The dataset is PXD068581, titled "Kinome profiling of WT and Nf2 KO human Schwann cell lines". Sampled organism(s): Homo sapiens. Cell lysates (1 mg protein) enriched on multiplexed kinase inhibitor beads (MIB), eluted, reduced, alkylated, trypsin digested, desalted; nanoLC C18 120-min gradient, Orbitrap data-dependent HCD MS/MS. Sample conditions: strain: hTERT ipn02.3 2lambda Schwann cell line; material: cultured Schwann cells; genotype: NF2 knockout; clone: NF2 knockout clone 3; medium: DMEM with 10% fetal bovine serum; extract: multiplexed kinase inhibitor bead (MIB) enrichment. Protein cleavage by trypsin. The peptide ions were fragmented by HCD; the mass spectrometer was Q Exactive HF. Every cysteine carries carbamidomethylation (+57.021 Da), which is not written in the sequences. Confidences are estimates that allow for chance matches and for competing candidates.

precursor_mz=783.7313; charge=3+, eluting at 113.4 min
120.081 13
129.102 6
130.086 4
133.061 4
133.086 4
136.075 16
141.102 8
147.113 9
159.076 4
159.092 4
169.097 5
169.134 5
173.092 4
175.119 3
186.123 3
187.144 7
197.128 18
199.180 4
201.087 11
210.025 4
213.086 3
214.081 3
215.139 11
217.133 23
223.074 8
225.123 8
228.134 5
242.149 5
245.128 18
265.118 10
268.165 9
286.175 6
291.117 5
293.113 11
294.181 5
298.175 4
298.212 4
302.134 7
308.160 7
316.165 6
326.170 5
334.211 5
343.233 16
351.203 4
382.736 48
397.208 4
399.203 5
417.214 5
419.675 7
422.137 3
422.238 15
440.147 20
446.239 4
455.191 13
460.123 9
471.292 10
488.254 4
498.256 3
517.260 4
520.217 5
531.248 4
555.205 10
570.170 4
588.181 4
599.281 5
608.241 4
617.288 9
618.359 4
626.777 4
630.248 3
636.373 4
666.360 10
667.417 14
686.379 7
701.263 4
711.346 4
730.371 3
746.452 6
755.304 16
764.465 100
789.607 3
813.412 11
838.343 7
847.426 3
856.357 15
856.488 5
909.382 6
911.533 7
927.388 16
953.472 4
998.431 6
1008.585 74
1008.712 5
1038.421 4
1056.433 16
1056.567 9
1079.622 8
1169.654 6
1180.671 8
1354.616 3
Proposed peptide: YEM[Oxidation]PAFTAELTAPFPPVGAPVK (99%)
Mods: oxidation on M3
Molecular formula: C111H165N23O31S
Intensity explained: 70%
Bonds covered: 16 of 21
Protein: Collagen alpha-1(VIII) chain (COL8A1, P27658)
Neutral mass: 2348.172 Da
Order not fixed by the main ion series: Y1-E2, P4-A5, P16-V17, G18-A19, P20-V21
Ions assigned:
m/z 147.113: y1
m/z 343.233: y3
m/z 471.292: y5
m/z 667.417: y7
m/z 334.211: y7²⁺
m/z 764.465: y8
m/z 382.736: y8²⁺
m/z 911.533: y9
m/z 1008.585: y10
m/z 1079.622: y11
m/z 1180.671: y12
m/z 293.113: b2
m/z 440.147: b3
m/z 608.241: b5
m/z 755.304: b6
m/z 856.357: b7
m/z 927.388: b8
m/z 1056.433: b9
m/z 129.102: y1-H2O
m/z 130.086: y1-NH3
m/z 422.137: b3-H2O
m/z 838.343: b7-H2O
m/z 909.382: b8-H2O
m/z 1038.421: b9-H2O
m/z 265.118: a2
m/z 141.102: PA-CO internal
m/z 169.097: PA internal
m/z 169.134: PV-CO internal
m/z 173.092: TA internal
m/z 187.144: LT-CO internal
m/z 197.128: PV internal
m/z 201.087: AE internal
m/z 215.139: LT internal
m/z 217.133: PF-CO internal
m/z 228.134: VGA internal
m/z 245.128: PF internal
m/z 268.165: APV internal
m/z 286.175: LTA internal
m/z 294.181: PPV internal
m/z 302.134: TAE internal
m/z 316.165: PAF internal
m/z 351.203: PPVG internal
m/z 417.214: PAFT internal
m/z 422.238: PPVGA internal
m/z 617.288: PAFTAE internal
m/z 120.081: imm. F
m/z 136.075: imm. Y